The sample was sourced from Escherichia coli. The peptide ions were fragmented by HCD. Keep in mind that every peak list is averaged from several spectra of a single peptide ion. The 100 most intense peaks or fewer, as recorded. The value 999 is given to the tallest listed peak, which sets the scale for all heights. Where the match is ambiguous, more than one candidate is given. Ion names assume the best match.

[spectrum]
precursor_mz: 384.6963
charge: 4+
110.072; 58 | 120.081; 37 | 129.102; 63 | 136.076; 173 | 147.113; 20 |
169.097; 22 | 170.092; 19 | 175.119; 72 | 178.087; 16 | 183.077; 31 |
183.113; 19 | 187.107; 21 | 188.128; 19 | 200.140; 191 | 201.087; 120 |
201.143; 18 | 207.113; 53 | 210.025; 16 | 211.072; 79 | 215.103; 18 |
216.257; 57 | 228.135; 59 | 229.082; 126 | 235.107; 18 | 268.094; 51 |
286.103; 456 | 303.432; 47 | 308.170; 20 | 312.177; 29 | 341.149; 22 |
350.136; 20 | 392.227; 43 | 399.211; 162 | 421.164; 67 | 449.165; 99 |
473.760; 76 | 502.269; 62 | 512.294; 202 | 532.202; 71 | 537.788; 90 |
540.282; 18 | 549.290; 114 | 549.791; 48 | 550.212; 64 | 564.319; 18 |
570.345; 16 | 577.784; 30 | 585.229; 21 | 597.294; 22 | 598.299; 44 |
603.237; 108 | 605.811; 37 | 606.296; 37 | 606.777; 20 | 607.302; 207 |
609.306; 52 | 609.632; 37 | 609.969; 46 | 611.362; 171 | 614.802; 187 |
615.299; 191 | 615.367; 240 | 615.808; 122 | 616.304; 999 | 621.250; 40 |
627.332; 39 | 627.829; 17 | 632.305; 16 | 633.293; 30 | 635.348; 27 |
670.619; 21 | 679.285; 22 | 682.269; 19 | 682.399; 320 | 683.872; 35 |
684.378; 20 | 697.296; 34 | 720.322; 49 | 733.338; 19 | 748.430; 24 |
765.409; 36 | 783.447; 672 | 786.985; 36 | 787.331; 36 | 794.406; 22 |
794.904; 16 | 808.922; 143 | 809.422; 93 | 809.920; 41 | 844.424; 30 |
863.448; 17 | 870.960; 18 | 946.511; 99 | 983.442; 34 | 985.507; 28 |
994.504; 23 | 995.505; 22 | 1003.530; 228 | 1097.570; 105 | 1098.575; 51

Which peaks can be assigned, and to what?
175.12 = y1+, 312.18 = y2+, 399.21 = y3+, 512.29 = y4+, 611.36 = y5+, 682.40 = y6+, 783.45 = y7+, 392.23 = y7++, 946.51 = y8+, 473.76 = y8++, 1003.53 = y9+, 502.27 = y9++, 537.79 = y10++, 110.07 = immonium H, 136.08 = immonium Y

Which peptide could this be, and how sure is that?
M[Oxidation]AKDAGYTAVISHR
How sure: high, 99%

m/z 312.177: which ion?
The signal at m/z 312.177 corresponds to y2+, namely the last 2 residues (HR), charge 1+.

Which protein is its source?
Enolase (eno, P0A6P9), residues 358 to 371.